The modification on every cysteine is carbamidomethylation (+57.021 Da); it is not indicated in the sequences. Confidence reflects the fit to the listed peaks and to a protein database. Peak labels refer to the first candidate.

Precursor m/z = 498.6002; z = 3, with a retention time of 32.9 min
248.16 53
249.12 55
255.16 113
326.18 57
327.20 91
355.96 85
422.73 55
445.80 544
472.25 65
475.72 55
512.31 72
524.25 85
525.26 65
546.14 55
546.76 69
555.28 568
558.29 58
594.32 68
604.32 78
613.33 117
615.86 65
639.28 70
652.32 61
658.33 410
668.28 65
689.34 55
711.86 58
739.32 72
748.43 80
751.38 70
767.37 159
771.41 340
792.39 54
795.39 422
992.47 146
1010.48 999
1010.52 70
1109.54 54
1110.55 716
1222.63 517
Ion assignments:
326.18: y3-NH3
327.20: int. LVGG
472.25: y4
546.76: y10-NH3 2+
555.28: y10 2+
658.33: y5
795.39: y6
992.47: y9-H2O
1010.48: y9
1109.54: y10
1222.63: b12
Candidate: ASILVGGTHWEAPR
Certainty: 0.90
Chemical formula: C67H104N20O19; Calculated mass: 1492.7787 Da; Backbone bonds with an ion: 6 of 13; Organism: Caulobacter vibrioides; Order not shown by the fragments: A1-L4, G6-T8, E11-A12, P13-R14

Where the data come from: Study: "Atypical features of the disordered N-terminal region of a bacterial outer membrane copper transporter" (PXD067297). Material from Caulobacter vibrioides NA1000 was analysed. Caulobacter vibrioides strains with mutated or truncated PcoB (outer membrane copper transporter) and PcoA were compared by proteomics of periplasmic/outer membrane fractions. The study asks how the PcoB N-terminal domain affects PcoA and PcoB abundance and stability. Experimental condition: strain: NA1000; medium: PYE. Enzymatic digestion was performed using trypsin. Spectra were acquired on timsTOF Pro.